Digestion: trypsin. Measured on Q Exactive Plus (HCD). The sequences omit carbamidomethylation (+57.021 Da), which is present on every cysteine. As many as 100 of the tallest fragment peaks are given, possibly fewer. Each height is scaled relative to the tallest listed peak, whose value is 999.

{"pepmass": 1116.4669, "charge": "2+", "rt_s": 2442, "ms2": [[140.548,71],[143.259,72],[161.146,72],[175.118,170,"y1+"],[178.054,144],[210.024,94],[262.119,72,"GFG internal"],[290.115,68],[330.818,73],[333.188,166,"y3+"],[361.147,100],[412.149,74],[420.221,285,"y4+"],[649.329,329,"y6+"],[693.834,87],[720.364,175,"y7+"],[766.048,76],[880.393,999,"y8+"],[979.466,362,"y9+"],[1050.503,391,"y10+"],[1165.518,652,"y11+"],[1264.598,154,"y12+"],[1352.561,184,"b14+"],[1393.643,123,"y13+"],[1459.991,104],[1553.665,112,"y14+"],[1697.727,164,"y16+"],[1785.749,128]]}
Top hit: DGFGASGSCEVDAVCATQSGTR
Match probability: 0.99
Modified residues: only the fixed ones
Bonds covered: 13 of 21
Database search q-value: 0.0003